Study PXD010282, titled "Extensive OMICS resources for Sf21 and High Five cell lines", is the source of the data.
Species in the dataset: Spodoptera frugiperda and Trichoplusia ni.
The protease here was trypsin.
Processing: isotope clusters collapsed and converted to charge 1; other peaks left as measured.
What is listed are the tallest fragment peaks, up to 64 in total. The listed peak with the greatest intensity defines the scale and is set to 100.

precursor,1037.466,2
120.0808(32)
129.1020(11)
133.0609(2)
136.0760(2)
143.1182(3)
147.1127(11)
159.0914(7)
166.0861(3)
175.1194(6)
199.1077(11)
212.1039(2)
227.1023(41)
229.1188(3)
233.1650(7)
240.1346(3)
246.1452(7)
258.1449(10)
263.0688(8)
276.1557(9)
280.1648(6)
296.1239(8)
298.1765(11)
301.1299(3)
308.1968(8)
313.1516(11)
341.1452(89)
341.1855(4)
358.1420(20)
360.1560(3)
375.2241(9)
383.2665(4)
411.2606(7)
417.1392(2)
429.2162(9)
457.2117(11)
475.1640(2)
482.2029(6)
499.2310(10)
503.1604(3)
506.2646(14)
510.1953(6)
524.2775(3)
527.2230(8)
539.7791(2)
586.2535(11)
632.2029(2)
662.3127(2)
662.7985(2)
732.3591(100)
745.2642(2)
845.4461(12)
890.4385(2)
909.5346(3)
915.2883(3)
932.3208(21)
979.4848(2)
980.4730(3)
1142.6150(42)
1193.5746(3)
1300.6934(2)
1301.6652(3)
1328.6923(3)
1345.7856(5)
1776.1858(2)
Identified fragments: 147.11: y1; 276.16: y2; 375.22: y3; 506.26: y4; 732.36: y6; 845.45: y7; 1142.62: y10; 1328.69: y11; 503.16: b4; 632.20: b5; 932.32: b7; 129.10: y1-18; 258.14: y2-18; 475.16: a4; 199.11: PE-28 internal; 227.10: PE internal; 229.12: VE internal; 280.16: PSL-18 internal; 298.18: PSL internal; 301.13: NW internal; 341.15: PEN internal; 358.14: PEM internal; 360.16: DFP internal; 411.26: PSLI internal; 457.21: PEMV internal; 527.22: PENW internal; 586.25: PEMVE internal; 120.08: imm(F); 159.09: imm(W)
Proposed peptide: C(pyrocam)DFPENWPSLIPEMVEK
Probability: 70%
Measured neutral mass: 2072.917 Da